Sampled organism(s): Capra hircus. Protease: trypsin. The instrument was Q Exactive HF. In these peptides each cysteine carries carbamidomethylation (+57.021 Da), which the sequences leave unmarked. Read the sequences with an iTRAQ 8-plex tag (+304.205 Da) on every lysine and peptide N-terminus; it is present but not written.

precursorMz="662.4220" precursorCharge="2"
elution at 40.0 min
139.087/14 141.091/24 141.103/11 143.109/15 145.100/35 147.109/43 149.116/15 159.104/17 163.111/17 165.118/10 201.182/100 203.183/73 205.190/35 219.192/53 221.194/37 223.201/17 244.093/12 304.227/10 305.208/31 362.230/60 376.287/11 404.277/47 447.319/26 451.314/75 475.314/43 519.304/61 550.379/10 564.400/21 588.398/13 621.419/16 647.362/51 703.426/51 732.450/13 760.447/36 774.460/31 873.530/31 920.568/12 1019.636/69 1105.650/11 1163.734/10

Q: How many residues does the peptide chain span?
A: Number of residues: 7.

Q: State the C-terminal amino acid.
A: Lysine, written K.

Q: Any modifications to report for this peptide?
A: None.

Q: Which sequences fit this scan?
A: {"GILDAVK": 0.99}

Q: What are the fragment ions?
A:
305.208,tag ion
362.230,b1
447.319,a2
451.314,y1
475.314,b2
550.379,y2
588.398,b3
621.419,y3
703.426,b4
774.460,b5
873.530,b6

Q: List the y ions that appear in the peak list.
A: y1, y2 and y3.

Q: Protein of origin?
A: E3 ubiquitin-protein ligase MYCBP2 (MYCBP2, A0A452EGZ1), residues 789 to 795; number of other genes with the same peptide: 1.

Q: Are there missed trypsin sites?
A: There are none.

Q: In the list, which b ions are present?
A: b1, b2, b3, b4, b5 and b6.